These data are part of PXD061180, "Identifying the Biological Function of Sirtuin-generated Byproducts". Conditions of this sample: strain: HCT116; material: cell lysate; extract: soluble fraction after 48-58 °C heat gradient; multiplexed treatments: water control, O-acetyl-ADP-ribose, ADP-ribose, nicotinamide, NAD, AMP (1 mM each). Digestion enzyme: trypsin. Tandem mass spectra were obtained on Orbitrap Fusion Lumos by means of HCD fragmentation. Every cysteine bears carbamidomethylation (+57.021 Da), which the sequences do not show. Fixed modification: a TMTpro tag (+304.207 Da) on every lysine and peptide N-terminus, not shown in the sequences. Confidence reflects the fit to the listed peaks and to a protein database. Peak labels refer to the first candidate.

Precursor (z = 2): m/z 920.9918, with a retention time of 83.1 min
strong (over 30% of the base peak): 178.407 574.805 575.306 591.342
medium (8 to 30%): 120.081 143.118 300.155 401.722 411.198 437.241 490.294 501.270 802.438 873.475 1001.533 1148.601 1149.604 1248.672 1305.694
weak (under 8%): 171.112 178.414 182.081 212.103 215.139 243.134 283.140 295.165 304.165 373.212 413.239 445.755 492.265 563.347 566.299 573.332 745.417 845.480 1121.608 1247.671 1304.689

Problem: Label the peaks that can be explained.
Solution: 182.081 is y1+ +Y; 295.165 is y2+ +L; 490.294 is b2+ +GQ; 591.342 is b3+ +T; 745.417 is b5+ +PG; 802.438 is b6+ +G; 873.475 is b7+ +A; 1001.533 is b8+ +Q; 1148.601 is b9+ +F; 1247.671 is b10+ +V; 1304.689 is b11+ +G; 573.332 is b3-H2O+; 563.347 is a3+; 845.480 is a7+; 212.103 is internal PGG; 283.140 is internal PGGA; 300.155 is internal GLE; 304.165 is internal FVG; 411.198 is internal PGGAQ; 413.239 is internal GLEL; 120.081 is Imm-F; 1149.604 is b9+ 13C; 1248.672 is b10+ 13C; 1305.694 is b11+ 13C

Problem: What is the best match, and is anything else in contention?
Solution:
1. GQTPGGAQFVGLELY (prob. 0.99)

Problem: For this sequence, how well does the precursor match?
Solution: With a calculated m/z of 920.9919, the error comes to -0.1 ppm.

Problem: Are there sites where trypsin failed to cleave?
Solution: Count: 0.